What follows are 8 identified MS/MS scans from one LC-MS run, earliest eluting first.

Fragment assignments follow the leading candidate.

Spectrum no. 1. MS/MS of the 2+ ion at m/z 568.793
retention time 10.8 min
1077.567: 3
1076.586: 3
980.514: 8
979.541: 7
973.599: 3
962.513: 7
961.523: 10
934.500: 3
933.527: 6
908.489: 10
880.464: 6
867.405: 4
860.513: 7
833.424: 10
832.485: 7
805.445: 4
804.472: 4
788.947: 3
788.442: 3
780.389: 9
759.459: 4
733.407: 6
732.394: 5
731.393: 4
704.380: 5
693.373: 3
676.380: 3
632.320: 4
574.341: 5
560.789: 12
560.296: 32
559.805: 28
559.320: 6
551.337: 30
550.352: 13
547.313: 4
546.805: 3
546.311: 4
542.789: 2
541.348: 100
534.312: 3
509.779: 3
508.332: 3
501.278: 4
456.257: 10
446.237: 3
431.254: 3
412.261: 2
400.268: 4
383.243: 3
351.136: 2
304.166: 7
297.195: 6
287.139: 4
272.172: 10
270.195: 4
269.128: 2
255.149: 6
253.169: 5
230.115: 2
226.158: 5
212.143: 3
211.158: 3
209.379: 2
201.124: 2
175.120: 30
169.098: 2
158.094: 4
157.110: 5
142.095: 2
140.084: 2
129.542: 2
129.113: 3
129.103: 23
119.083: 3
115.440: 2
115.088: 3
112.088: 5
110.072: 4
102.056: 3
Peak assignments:
ion	m/z
y1 +R	175.120
y2 +E	304.166
b2 +RI	270.195
b6	704.380
b7 +E	833.424
y1-18	157.110
y1-17	158.094
y2-17	287.139
b2-17	253.169
a1	129.113
Imm-E	102.056
Imm-R-17	112.088
What it could be:
1) RIAFSEEER, 90%
Calculated mass: 1135.5622 Da | From protein: PrkA serine protein kinase C-terminal domain (DEACI_1900, A0A8S0XBH5) | Species: Acididesulfobacillus acetoxydans
Probably co-isolated: RVTYGVGVER, charge 2, m/z 568.32; its peaks: b6 676.380, b7 733.407, y8 880.464, b9 961.523

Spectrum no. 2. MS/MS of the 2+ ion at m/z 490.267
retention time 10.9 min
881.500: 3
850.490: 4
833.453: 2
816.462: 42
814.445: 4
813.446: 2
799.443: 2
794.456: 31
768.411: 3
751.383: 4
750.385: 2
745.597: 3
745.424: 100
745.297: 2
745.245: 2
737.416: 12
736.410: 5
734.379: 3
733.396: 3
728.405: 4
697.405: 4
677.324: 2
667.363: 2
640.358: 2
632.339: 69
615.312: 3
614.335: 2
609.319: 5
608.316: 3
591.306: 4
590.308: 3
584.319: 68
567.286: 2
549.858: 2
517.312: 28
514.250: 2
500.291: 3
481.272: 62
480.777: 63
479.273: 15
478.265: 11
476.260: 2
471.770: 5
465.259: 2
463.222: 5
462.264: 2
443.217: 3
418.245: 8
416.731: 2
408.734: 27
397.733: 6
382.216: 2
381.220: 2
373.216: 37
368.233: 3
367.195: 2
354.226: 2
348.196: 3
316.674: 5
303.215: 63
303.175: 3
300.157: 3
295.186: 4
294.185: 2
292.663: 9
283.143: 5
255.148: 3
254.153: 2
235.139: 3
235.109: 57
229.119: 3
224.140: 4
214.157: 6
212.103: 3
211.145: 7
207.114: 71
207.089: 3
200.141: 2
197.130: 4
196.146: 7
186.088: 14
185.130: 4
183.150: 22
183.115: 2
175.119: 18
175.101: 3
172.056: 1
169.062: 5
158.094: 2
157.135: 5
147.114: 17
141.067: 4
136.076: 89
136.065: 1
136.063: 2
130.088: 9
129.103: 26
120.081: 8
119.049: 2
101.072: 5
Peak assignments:
ion	m/z
y1 +R	175.119
y2 +K	303.215
y3 +D	418.245
y4 +V	517.312
y5 +D	632.339
y5^2	316.674
y6 +L	745.424
y6^2	373.216
y7 +A	816.462
y7^2	408.734
b2 +YA	235.109
b3 +L	348.196
b4 +D	463.222
b6 +VD	677.324
y1-17	158.094
y4-17	500.291
y5-18	614.335
y5-17	615.312
y6-17	728.405
a2	207.114
internal-AL-28	157.135
internal-AL	185.130
internal-LD	229.119
internal-ALD	300.157
internal-LDVD	443.217
Imm-Y	136.076
What it could be:
1) YALDVDKR, 99%
Calculated mass: 978.5134 Da | From protein: Large ribosomal subunit protein bL9 (rplI, A0A8S0Y1P9) | Species: Acididesulfobacillus acetoxydans

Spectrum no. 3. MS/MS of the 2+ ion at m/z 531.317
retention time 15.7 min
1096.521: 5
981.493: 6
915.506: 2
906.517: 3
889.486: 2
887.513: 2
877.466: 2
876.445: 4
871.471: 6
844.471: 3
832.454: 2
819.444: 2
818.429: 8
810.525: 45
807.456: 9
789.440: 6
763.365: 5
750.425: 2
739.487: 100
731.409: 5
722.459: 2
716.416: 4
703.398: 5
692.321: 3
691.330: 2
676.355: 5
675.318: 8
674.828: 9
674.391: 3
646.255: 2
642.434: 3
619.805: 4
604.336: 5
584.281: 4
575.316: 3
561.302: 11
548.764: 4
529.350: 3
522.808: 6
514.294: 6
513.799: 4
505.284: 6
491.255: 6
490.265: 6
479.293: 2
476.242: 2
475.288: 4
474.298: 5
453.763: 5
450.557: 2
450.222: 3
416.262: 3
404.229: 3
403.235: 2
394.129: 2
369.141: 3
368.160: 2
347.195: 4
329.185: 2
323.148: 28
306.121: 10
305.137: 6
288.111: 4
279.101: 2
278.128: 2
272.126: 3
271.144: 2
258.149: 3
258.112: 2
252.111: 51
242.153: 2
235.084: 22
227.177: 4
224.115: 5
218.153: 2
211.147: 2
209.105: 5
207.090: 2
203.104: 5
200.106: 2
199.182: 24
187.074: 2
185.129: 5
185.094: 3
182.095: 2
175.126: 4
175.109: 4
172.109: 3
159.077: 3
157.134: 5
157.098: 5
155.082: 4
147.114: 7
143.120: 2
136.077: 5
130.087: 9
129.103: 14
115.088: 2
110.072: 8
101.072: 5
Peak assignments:
ion	m/z
y4	416.262
y5 +I	529.350
y6 +L	642.434
y7 +P	739.487
y8 +A	810.525
y9^2 +H	474.298
b2 +NH	252.111
b3 +A	323.148
b9	887.513
y7-17	722.459
b2-17	235.084
b3-18	305.137
b3-17	306.121
a2	224.115
parent-17^2	522.808
internal-IA-28	157.134
internal-IA	185.129
internal-LI-28	199.182
internal-HA	209.105
internal-PL	211.147
internal-LI	227.177
internal-IAG	242.153
Imm-H	110.072
What it could be:
1) NHAPLIAGLR, 99%
Calculated mass: 1060.6142 Da | From protein: ATP synthase epsilon chain (atpC, A0A8S0Y1N7) | Species: Acididesulfobacillus acetoxydans
Probably co-isolated: TTTTANLGTGLASAGQK, charge 3, m/z 531.29; its peaks: y1 147.114, b2 203.104, y4 403.235, y5 490.265, y6 561.302, y7 674.391, y8 731.409, y9 832.454

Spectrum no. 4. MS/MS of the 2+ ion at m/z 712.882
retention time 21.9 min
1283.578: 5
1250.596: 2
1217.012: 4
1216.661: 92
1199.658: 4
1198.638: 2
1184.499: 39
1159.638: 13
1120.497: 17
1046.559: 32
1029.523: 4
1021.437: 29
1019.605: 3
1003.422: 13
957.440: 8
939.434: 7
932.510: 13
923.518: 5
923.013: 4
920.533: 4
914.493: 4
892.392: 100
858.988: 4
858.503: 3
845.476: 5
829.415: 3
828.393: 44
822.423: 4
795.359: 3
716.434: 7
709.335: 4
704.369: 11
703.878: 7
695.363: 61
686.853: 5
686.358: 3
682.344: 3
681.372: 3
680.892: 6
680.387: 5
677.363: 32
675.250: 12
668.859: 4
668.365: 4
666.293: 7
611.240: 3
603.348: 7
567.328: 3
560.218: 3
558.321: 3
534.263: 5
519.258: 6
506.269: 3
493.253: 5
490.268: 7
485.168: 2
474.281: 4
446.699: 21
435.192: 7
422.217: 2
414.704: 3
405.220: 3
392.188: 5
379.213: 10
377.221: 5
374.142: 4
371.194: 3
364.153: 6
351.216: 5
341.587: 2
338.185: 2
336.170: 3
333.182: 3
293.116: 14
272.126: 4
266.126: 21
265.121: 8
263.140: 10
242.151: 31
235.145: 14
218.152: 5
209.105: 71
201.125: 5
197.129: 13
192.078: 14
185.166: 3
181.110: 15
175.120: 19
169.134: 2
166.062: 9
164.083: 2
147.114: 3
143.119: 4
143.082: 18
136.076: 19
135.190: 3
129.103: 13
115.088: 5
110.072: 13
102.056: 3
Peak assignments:
ion	m/z
y1 +R	175.120
y4 +SID	490.268
y5 +L	603.348
y6 +I	716.434
y7 +E	845.476
y8 +S	932.510
y9 +N	1046.559
y10 +L	1159.638
y11 +G	1216.661
y12^2 +H	677.363
b2 +AH	209.105
b3 +G	266.126
b4 +L	379.213
b5 +N	493.253
b7 +SE	709.335
b8 +I	822.423
y8-18	914.493
y9-17	1029.523
y11-18	1198.638
y12-18^2	668.365
a2	181.110
a4	351.216
parent-18^2	703.878
parent-17^2	704.369
internal-HGLN	422.217
Imm-E	102.056
Imm-H	110.072
What it could be:
1) AHGLNSEILSIDR, 99%
Calculated mass: 1423.7419 Da | From protein: Lon protease (lon, A0A8S0WDQ5) | Species: Acididesulfobacillus acetoxydans
Probably co-isolated: AAVYEPEM[Oxidation]WDAK, charge 2, m/z 713.33; its peaks: b2 143.082, y1 147.114, y2 218.152, b3 242.151, y4 519.258, b5 534.263, y5 666.293, y7 892.392, y8 1021.437, y9 1184.499

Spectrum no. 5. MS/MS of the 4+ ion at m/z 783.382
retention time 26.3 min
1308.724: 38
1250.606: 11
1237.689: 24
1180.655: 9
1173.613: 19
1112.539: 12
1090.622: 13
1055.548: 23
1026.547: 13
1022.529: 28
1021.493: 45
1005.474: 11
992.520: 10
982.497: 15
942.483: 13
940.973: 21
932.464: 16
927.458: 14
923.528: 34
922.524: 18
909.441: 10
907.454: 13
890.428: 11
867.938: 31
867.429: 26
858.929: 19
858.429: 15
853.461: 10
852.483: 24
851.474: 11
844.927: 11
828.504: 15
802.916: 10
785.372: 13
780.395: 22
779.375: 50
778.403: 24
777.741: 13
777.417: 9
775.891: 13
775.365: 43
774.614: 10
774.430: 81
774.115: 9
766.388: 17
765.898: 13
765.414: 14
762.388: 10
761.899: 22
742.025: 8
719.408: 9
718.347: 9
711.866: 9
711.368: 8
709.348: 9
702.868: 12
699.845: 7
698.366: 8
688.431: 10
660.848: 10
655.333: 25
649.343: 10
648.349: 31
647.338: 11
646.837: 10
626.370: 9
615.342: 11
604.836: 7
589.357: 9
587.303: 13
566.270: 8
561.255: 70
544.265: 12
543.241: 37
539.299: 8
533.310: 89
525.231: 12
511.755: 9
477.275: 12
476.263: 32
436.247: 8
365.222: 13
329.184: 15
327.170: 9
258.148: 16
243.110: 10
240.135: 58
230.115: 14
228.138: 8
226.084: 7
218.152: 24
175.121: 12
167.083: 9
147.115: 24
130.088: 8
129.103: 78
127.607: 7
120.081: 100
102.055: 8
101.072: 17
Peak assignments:
ion	m/z
y1 +K	147.115
y2 +A	218.152
y3 +F	365.222
y4 +A	436.247
y5 +P	533.310
y6 +D	648.349
y7 +M	779.375
y8 +Q	907.454
y9 +N	1021.493
y11 +TQ	1250.606
b2 +EK	258.148
b5 +STD	561.255
b11^2	587.303
b17^2	867.429
b18^2 +F	940.973
b21^2 +TQN	1112.539
b21^3	742.025
y1-18	129.103
y1-17	130.088
y8-17	890.428
y10-18^2	566.270
b2-18	240.135
b3-18	327.170
b5-18	543.241
b14-18^2	699.845
b16-17^2	785.372
b17-18^2	858.429
b17-17^2	858.929
b18-17^2	932.464
b19-18^2	982.497
a1	102.055
Imm-Q	101.072
Imm-F	120.081
b17^2 iso1	867.938
What it could be:
1) EKSTDPGSKDKGGELGFFTQNQMDPAFAK, 90%
Calculated mass: 3129.4713 Da

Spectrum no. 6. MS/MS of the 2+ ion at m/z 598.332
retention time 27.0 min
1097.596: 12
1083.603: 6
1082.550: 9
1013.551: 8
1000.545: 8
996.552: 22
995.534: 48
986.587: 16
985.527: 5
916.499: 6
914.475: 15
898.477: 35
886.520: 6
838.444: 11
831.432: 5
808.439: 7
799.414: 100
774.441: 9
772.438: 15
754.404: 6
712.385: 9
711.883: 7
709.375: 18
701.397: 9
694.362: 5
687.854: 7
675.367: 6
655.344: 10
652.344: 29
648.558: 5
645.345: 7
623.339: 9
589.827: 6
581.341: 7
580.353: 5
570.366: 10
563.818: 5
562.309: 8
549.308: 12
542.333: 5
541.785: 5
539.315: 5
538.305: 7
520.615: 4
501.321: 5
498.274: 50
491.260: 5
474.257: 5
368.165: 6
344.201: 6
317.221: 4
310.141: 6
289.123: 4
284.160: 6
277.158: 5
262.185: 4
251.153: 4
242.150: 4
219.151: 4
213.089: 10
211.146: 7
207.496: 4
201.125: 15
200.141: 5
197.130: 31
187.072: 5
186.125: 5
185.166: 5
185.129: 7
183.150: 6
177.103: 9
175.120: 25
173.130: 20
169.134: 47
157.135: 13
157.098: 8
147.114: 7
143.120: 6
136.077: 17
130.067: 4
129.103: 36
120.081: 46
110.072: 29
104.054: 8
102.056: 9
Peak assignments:
ion	m/z
y1 +R	175.120
y4 +SLY	538.305
y5 +N	652.344
y6 +F	799.414
y7 +V	898.477
y8 +P	995.534
y8^2	498.274
y9 +S	1082.550
y9^2	541.785
b2 +IS	201.125
a2	173.130
parent-17^2	589.827
internal-SPV	284.160
internal-PVF	344.201
Imm-F	120.081
Imm-Y	136.077
What it could be:
1) ISPVFNSLYR, 99%
Calculated mass: 1194.6397 Da | From protein: Selenium-dependent hydroxylase accessory protein YqeC (DEACI_0990, A0A8S0W256) | Species: Acididesulfobacillus acetoxydans

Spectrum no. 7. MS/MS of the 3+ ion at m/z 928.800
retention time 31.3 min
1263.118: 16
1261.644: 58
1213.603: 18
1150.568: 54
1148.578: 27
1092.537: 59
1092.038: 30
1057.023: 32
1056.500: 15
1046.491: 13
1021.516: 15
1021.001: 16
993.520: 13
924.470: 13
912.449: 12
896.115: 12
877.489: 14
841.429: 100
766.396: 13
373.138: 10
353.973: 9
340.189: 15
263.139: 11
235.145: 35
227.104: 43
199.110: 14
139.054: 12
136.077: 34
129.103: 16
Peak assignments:
ion	m/z
y7	877.489
y17^2	1021.001
y18^2 +A	1056.500
y19^2 +A	1092.038
y20^2 +I	1148.578
y22^2 +PE	1261.644
b2 +VY	263.139
y9-17	1046.491
b8-17	841.429
b9-17	912.449
a2	235.145
internal-PEI	340.189
Imm-Y	136.077
y19^2 iso1	1092.537
What it could be:
1) VYPEIAANAMHLYFTADETSKKER, 90%
Calculated mass: 2783.3589 Da | From protein: Protein FixC (DEACI_2543, A0A8S0VXG4) | Species: Acididesulfobacillus acetoxydans

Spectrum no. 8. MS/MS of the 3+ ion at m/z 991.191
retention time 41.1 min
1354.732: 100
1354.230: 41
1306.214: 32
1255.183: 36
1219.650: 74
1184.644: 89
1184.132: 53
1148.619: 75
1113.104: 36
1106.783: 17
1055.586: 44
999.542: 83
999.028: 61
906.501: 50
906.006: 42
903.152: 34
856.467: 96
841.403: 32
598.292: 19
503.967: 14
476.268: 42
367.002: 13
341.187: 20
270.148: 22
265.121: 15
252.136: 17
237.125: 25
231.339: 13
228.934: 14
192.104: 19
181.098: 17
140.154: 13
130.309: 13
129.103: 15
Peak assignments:
ion	m/z
y4	476.268
y16^2	856.467
y17^2 +V	906.006
y19^2 +LW	1055.586
y20^2 +D	1113.104
y21^2 +A	1148.619
y22^2 +A	1184.132
y23^2 +A	1219.650
y24^2 +A	1255.183
y26^2 +PT	1354.230
y26^3	903.152
b2 +YT	265.121
b19^2	999.028
a2	237.125
internal-PTA-18	252.136
internal-PTA	270.148
internal-PTAA	341.187
y17^2 iso1	906.501
y26^2 iso1	1354.732
What it could be:
1) YTPTAAAADLWVPIRPGTDTALVDGMIR, 90%
Calculated mass: 2970.5273 Da | From protein: Dimethyl sulfoxide reductase DmsA (DEACI_1722, A0A8S0WHC7) | Species: Acididesulfobacillus acetoxydans

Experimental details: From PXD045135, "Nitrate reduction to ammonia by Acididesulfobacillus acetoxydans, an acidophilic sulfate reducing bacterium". Organism of origin: Acididesulfobacillus acetoxydans. Sample conditions: strain: DSM 29876; material: cells; medium: anoxic basal medium with glycerol and yeast extract; time: mid-exponential phase; treatment: nitrate as electron acceptor (20 mM nitrate). Proteins were proteolysed with trypsin. Fragmentation was carried out by HCD, with Orbitrap Exploris 480 as the instrument.